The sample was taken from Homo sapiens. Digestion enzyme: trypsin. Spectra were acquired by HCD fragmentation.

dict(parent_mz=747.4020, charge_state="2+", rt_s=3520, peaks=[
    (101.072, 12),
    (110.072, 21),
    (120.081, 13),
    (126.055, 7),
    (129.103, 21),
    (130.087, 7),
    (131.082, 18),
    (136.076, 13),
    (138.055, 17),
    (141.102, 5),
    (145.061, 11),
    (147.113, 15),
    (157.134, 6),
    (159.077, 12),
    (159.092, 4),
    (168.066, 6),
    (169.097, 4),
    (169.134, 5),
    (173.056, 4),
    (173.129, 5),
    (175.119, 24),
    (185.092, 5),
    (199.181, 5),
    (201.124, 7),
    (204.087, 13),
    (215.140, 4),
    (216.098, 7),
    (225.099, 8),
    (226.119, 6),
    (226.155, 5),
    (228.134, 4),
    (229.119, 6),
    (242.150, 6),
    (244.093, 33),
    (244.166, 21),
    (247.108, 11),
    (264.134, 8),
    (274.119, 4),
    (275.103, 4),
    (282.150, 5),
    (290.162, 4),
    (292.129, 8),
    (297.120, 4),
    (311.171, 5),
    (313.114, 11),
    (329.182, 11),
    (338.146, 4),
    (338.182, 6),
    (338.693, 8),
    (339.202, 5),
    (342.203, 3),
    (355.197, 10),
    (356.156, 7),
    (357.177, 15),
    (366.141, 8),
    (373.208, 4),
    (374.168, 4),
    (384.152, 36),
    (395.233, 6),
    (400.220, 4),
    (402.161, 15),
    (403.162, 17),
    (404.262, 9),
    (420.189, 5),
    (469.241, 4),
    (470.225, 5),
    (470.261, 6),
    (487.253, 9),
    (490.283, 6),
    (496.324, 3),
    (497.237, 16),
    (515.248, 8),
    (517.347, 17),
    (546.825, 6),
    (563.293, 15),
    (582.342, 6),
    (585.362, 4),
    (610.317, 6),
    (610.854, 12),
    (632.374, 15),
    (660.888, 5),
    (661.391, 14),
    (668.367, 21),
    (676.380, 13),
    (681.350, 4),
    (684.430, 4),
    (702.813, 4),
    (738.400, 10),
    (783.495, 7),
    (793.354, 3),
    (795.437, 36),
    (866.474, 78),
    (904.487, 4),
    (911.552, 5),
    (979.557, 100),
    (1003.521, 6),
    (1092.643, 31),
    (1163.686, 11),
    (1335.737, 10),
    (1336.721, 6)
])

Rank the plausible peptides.
SAN(deam)GAILAYDITKR
Confidence in the match: 99%
Also possible: none close

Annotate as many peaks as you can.
a2+	131.082
immonium Y	136.076
internal N(deam)G-CO	145.061
b2+	159.077
internal N(deam)G	173.056
y1+	175.119
internal DI-CO	201.124
internal IT	215.140
internal DI	229.119
internal GAI	242.150
internal AN(deam)G	244.093
b4-H2O+	313.114
internal N(deam)GAI	357.177
a5+	374.168
b5-H2O+	384.152
b5+	402.161
y3+	404.262
a6+	487.253
y8++	490.283
b6-H2O+	497.237
b6+	515.248
y4+	517.347
y9++	546.825
y10++	582.342
b7-H2O+	610.317
y11++	610.854
y5+	632.374
y12++	668.367
precursor-H2O++	738.400
y6+	795.437
y7+	866.474
y8+	979.557
y9+	1092.643
y10+	1163.686
y12+	1335.737